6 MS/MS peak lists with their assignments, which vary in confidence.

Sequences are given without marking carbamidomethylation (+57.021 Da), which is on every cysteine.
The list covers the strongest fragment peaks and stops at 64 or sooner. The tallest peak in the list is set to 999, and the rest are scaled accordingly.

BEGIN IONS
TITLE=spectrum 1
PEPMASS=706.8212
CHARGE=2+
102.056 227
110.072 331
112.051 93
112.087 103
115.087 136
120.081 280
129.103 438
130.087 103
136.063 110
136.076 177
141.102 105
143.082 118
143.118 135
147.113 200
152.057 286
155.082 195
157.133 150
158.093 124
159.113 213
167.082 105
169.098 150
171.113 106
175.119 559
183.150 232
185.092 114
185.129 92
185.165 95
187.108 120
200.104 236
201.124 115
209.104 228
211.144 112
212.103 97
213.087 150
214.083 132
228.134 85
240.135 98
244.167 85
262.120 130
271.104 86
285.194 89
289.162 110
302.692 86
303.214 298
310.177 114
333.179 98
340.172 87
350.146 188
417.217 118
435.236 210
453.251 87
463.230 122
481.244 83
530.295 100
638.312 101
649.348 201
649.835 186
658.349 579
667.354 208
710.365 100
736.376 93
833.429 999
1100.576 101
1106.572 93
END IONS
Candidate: S[+79.9663]SGGPLPSFNVGGR picked at isotope +1 [weak] / SS[+79.9663]GGPLPSFNVGGR picked at isotope +1 [very weak]
From protein: Na/H antiporter (NCU01724, Q1K4T7)
Organism: Neurospora crassa
Precursor neutral mass: 1411.628 Da (M+1 peak)
Matched peaks (first sequence):
112.087 imm(R-NH3)
120.081 imm(F)
158.093 y_1-NH3
175.119 y_1
212.103 int GGP
214.083 b_3-H3PO4
271.104 b_4-H3PO4
289.162 y_3
417.217 y_8^2+
481.244 b_6-H3PO4
649.348 y_6
736.376 y_7
833.429 y_8
1100.576 y_11

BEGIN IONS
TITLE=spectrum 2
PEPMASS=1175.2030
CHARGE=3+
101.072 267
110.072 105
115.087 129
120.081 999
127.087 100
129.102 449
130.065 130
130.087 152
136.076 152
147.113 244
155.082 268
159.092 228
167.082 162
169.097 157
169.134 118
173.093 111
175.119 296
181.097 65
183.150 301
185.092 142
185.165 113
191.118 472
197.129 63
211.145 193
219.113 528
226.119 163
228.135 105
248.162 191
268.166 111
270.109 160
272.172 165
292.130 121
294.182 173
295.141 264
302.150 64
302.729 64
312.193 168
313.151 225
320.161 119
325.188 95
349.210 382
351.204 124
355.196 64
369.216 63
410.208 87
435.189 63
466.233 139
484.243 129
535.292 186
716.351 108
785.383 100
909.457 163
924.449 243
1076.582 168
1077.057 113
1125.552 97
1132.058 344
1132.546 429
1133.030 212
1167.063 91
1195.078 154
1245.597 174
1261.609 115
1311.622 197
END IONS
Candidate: FATDGPLTMTGS[+79.9663]PSSSSPRPPLFADNSSTWTTK picked at isotope +2 [moderate]
Precursor neutral mass: 3522.587 Da (M+2 peak)
Matched peaks:
120.081 imm(F)
127.087 int GP-CO
129.102 y_1-H2O
130.087 y_1-NH3
147.113 y_1
155.082 int GP
159.092 imm(W)
167.082 int PS-H2O
173.093 int AT
183.150 int PL-CO
185.092 int PS
191.118 a_2
211.145 int PL
219.113 b_2
248.162 y_2
268.166 int GPL
270.109 int DGP
294.182 int PLT-H2O
302.150 b_3-H2O
312.193 int PLT
320.161 b_3
349.210 y_3
369.216 int GPLT
435.189 b_4
535.292 y_4
785.383 b_8-H2O
909.457 y_16^2+
924.449 y_8
1132.058 y_21^2+
1133.030 b_22^2+
1195.078 y_23-H3PO4^2+
1245.597 y_24-H3PO4^2+

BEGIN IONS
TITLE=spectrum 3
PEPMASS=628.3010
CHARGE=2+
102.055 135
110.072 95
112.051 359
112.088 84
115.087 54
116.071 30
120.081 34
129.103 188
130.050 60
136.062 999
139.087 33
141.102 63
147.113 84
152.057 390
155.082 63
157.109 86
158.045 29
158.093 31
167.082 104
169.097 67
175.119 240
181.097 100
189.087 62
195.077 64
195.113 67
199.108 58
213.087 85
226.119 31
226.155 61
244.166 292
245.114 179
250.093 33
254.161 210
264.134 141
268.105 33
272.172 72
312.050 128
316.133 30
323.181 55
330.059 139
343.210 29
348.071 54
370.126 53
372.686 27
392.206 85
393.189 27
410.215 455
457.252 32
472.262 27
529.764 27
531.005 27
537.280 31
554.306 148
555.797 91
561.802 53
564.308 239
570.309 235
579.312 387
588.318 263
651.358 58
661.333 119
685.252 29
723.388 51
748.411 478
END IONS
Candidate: RPSS[+79.9663]PPPPGGAR [moderate] / RPS[+79.9663]SPPPPGGAR [very weak]
From protein: Uncharacterized protein (NCU08379, Q7SGN7)
Organism: Neurospora crassa
Precursor neutral mass: 1254.587 Da
Matched peaks (first sequence):
112.088 imm(R-NH3)
157.109 y_1-H2O
158.093 y_1-NH3
175.119 y_1
254.161 b_2
323.181 b_3-H2O
410.215 b_4-H3PO4
457.252 y_5
537.280 y_6-NH3
554.306 y_6
579.312 parent-H3PO4^2+
651.358 y_7
748.411 y_8

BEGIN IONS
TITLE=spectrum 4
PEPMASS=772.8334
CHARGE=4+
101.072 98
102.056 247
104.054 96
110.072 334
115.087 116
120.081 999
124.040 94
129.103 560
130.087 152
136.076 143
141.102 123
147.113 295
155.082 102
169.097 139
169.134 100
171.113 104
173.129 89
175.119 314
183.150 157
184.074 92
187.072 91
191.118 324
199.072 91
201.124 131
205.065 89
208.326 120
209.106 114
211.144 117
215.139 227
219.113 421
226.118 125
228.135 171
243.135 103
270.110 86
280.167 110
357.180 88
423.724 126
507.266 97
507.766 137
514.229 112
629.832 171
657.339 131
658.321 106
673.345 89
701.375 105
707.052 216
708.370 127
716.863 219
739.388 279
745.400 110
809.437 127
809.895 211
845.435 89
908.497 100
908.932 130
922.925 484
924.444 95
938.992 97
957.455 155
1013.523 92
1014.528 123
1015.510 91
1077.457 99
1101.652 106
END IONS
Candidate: KFQDNEDAEPS[+79.9663]EGESSPFEEVSRPAAR [strong]
Elemental formula: C126H191N36O53P
Intensity explained: 28%
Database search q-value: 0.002
From protein: Coronin (crn, Q7RXM4)
Organism: Neurospora crassa
Precursor neutral mass: 3087.304 Da
Order not shown by the fragments: K1-E9, P10-E12, G13-E14, P17-F18, E19-A26
Matched peaks:
101.072 imm(Q)
102.056 imm(E)
120.081 imm(F)
175.119 y_1
507.766 y_9^2+
629.832 y_11^2+
673.345 y_12^2+
716.863 y_13^2+
809.895 y_15^2+
908.932 y_17-H3PO4^2+
957.455 y_18-H3PO4^2+
1014.528 y_9
1077.457 b_9

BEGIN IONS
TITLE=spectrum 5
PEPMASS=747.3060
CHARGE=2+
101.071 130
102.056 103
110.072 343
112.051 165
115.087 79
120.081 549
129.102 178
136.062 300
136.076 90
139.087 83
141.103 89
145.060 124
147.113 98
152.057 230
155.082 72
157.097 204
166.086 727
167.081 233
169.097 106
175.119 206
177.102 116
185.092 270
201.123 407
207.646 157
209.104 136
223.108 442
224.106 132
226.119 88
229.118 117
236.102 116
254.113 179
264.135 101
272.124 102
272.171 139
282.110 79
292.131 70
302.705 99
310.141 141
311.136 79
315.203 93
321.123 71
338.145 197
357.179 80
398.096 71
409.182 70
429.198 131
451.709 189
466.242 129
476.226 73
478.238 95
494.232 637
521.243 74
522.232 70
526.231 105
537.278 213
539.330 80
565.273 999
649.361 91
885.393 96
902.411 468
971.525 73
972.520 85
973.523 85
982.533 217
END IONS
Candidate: DIQHAPGS[+79.9663]NPSSGF [strong] / DIQHAPGSNPS[+79.9663]SGF [very weak]
Elemental formula: C60H89N18O25P
Intensity explained: 63%
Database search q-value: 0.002
From protein: Aha1 domain-containing protein (NCU04087, Q7RWM2)
Organism: Neurospora crassa
Precursor neutral mass: 1492.597 Da
Order not shown by the fragments: D1-I2, P6-S11
Matched peaks (first sequence):
101.071 imm(Q)
110.072 imm(H)
120.081 imm(F)
141.103 int AP-CO
145.060 int SG
155.082 int PG
157.097 int PS-CO
166.086 y_1
167.081 int PS-H2O
169.097 int AP
185.092 int PS
201.123 a_2
209.104 int HA
223.108 y_2
226.119 int APG
229.118 b_2
254.113 int PSS-H2O
272.124 int PSS
292.131 y_3-H2O
310.141 y_3
357.179 b_3
451.709 b_9-H3PO4^2+
466.242 a_4
476.226 b_4-H2O
494.232 b_4
537.278 a_5
565.273 b_5
902.411 b_9-H3PO4

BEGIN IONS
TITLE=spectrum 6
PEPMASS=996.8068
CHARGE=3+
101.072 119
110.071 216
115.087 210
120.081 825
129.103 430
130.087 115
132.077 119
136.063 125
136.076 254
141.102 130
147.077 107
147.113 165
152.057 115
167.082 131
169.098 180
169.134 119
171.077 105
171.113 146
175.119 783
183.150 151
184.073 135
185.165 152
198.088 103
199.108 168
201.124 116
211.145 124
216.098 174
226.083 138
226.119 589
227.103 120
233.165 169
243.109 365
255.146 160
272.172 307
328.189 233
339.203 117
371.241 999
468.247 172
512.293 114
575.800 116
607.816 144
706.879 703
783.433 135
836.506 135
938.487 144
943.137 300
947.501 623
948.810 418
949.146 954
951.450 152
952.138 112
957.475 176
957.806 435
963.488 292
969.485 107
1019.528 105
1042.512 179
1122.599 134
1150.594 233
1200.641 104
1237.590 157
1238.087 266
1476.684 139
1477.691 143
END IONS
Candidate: RVNS[+79.9663]SQAFSNSNTTPTSSTRPSLDVPR picked at isotope +2 [very weak] / RVNSS[+79.9663]QAFSNSNTTPTSSTRPSLDVPR picked at isotope +2 [very weak] / RVNSSQAFSNSNTT[+79.9663]PTSSTRPSLDVPR picked at isotope +2 [very weak]
Precursor neutral mass: 2987.399 Da (M+2 peak)
Matched peaks (first sequence):
101.072 imm(Q)
120.081 b_2-NH3^2+
175.119 y_1
255.146 y_2-NH3
272.172 y_2
328.189 int LDV
371.241 y_3
706.879 y_13^2+
783.433 y_7
963.488 parent-H3PO4^3+
1476.684 b_14-H3PO4
1477.691 b_14-H3PO4 13C

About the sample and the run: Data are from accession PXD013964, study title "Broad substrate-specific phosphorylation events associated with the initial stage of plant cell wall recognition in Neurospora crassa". Species of origin: Neurospora crassa. Protease for the digest: trypsin. The spectra were recorded on Q Exactive.